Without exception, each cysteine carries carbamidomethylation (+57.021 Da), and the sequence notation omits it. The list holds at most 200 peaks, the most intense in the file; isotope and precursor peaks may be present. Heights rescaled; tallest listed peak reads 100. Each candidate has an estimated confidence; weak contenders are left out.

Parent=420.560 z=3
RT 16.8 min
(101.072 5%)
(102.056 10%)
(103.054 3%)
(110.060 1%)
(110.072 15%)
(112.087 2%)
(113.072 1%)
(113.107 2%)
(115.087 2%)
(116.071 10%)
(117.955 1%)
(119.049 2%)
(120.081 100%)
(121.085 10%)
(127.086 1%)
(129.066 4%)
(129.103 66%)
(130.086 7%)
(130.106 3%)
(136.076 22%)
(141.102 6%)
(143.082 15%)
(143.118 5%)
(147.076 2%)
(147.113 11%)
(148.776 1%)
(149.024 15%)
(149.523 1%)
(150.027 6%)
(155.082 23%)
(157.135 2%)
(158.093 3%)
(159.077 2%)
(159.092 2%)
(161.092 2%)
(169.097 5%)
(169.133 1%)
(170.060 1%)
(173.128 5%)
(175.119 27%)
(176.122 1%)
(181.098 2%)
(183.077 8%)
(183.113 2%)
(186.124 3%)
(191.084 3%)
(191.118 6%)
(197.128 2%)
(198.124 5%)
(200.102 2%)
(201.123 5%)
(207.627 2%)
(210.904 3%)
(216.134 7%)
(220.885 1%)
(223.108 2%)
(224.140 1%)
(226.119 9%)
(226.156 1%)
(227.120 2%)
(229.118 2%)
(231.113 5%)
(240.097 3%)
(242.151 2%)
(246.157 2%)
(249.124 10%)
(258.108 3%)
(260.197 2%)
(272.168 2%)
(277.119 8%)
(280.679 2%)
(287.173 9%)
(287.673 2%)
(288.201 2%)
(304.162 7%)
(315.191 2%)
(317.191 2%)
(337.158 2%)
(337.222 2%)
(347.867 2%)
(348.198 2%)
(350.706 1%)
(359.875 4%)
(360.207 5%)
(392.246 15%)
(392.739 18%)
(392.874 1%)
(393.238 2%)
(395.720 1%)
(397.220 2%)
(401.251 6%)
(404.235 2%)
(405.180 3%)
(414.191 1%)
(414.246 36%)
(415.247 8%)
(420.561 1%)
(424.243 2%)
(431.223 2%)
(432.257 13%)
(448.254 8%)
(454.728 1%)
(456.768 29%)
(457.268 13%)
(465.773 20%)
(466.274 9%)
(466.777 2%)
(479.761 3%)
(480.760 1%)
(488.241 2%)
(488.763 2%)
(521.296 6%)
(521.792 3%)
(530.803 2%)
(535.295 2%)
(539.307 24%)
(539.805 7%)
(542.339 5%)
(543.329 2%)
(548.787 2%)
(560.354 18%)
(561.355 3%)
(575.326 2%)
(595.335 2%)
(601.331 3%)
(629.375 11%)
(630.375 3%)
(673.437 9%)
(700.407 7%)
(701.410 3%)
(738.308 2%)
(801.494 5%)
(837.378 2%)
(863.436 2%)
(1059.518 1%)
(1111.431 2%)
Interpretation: (pyro)-QAFEQIKKER (confidence 90%)
Calculated mass: 1258.6670 Da
Cleavages seen: 8 of 9
Protein match: Structural maintenance of chromosomes protein 1A (SMC1A, Q14683)
Protein's organism: Homo sapiens
Residues the ladder does not order: Q1-A2
Annotation: 175.119 y_1, 304.162 y_2, 432.257 y_3, 560.354 y_4, 280.679 y_4^2, 673.437 y_5, 337.222 y_5^2, 801.494 y_6, 401.251 y_6^2, 465.773 y_7^2, 539.307 y_8^2, 359.875 y_8^3, 183.077 b_2, 158.093 y_1-NH3, 414.246 y_3-H2O, 207.627 y_3-H2O^2, 542.339 y_4-H2O, 543.329 y_4-NH3, 272.168 y_4-NH3^2, 392.246 y_6-H2O^2, 392.739 y_6-NH3^2, 456.768 y_7-H2O^2, 155.082 a_2, 420.561 precursor^3, 240.097 int. EQ-H2O, 242.151 int. QI, 249.124 int. FE-CO, 258.108 int. EQ, 277.119 int. FE, 405.180 int. FEQ, 101.072 immonium Q, 102.056 immonium E, 112.087 immonium R-NH3, 120.081 immonium F, 121.085 immonium F 13C, 176.122 y_1 13C, 360.207 y_8^3 13C, 393.238 y_6-NH3^2 13C, 415.247 y_3-H2O 13C, 457.268 y_7-H2O^2 13C, 466.274 y_7^2 13C, 466.777 y_7^2 13C2, 539.805 y_8^2 13C, 561.355 y_4 13C

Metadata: In terms of species, the sample is from Homo sapiens. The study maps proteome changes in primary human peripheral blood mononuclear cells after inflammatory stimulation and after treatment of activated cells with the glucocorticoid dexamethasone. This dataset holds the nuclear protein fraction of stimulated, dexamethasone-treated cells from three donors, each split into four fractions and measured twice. Conditions of this sample: material: peripheral blood mononuclear cells; treatment: inflammatory stimulation plus dexamethasone; extract: nuclear proteins; method: Q Exactive LC-MS/MS. Proteolysis was carried out with trypsin. The experiment used HCD for fragmentation.